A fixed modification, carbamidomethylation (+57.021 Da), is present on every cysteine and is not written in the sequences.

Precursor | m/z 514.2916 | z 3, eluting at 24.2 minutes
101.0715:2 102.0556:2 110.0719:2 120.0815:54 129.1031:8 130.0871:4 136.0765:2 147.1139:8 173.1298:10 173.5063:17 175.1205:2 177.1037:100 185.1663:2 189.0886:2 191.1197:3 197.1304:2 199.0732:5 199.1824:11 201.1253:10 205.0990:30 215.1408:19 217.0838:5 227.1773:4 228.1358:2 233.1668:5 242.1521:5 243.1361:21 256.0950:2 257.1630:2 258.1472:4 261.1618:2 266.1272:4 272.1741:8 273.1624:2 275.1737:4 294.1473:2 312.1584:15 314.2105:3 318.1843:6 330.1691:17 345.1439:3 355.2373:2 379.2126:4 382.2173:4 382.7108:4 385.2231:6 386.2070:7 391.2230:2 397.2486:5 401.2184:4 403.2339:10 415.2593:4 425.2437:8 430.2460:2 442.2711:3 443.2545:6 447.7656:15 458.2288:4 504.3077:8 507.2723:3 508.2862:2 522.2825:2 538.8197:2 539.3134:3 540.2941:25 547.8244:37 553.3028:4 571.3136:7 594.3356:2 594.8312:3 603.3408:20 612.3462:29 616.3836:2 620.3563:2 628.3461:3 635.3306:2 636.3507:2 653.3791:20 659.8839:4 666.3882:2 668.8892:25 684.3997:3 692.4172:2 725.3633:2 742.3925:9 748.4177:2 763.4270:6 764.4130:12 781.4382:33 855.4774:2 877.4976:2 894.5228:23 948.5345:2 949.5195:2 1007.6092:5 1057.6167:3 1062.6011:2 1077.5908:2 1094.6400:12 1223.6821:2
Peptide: GFLESLIQLHQQK (99%)
Mods: none; Monoisotopic mass: 1539.8409 Da; Precursor mass error: +7.8 ppm; Explained intensity: 83%; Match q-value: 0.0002; From protein: Phosphoribosylformylglycinamidine synthase (ADE6, P38972); Position in protein: 909-921; Organism: Saccharomyces cerevisiae; Measured neutral mass: 1539.853 Da; Stretches of unproven order: G1-F2
Fragment annotation: 101.07 -> imm(Q), 102.06 -> imm(E), 110.07 -> imm(H), 120.08 -> imm(F), 129.10 -> y1-H2O, 130.09 -> y1-NH3, 147.11 -> y1, 173.13 -> internal SL-CO, 177.10 -> a2, 189.09 -> internal ES-CO, 199.07 -> internal ES-H2O, 199.18 -> internal LI-CO, 201.13 -> internal SL, 205.10 -> b2, 215.14 -> internal LE-CO, 217.08 -> internal ES, 227.18 -> internal LI, 233.17 -> internal FL-CO, 242.15 -> internal IQ, 243.14 -> internal LE, 257.16 -> y2-H2O, 258.15 -> y2-NH3, 261.16 -> internal FL, 266.13 -> internal HQ, 275.17 -> y2, 312.16 -> internal LES-H2O, 314.21 -> internal SLI, 318.18 -> b3, 330.17 -> internal LES, 355.24 -> internal LIQ, 379.21 -> internal QLH, 382.71 -> y6-NH3++, 385.22 -> y3-H2O, 386.21 -> y3-NH3, 391.22 -> y6++, 403.23 -> y3, 442.27 -> internal SLIQ, 443.25 -> internal LESL, 447.77 -> y7++, 504.31 -> y8++, 507.27 -> internal QLHQ, 508.29 -> precursor-H2O+++, 522.28 -> y4-H2O, 538.82 -> y9-H2O++, 539.31 -> y9-NH3++, 540.29 -> y4, 547.82 -> y9++, 603.34 -> y10-H2O++, 612.35 -> y10++, 636.35 -> y5-NH3, 653.38 -> y5, 659.88 -> y11-H2O++, 668.89 -> y11++, 764.41 -> y6-NH3, 781.44 -> y6, 877.50 -> y7-NH3, 894.52 -> y7, 1007.61 -> y8, 1094.64 -> y9, 1223.68 -> y10

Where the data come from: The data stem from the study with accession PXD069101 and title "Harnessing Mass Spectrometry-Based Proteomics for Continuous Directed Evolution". Organism: Saccharomyces cerevisiae. Conditions of this sample: method: nano C18 LC, Orbitrap Fusion DDA, label-free. The peptides come from proteins digested with trypsin. Method used for fragmentation: HCD.